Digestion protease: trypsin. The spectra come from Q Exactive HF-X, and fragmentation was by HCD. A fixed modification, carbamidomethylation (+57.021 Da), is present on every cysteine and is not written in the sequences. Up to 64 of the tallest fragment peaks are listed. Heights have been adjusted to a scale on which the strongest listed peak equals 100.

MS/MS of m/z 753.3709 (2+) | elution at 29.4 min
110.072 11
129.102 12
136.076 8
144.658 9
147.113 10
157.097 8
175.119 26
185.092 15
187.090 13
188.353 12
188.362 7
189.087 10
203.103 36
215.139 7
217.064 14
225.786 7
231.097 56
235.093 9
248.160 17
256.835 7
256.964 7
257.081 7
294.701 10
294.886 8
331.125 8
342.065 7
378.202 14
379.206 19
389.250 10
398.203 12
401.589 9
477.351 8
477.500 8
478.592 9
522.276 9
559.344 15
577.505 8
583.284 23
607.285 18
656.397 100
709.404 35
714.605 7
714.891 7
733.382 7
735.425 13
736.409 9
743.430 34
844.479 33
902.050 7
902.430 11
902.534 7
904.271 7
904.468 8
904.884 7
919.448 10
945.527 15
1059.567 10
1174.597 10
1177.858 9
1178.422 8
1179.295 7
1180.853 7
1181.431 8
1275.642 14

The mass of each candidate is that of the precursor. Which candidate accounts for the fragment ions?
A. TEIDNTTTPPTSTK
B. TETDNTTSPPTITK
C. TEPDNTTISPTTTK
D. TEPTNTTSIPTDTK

TETDNTTSPPTITK, choice B.

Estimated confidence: 0.99
Identified fragments: 656.397 (y6); 231.097 (b2); 203.103 (a2); 743.430 (y7); 844.479 (y8); 248.160 (y2); 559.344 (y5); 945.527 (y9); 1275.642 (y12); 129.102 (y1-H2O); 1174.597 (y11); 147.113 (y1); 1059.567 (y10); 331.125 (TDN internal)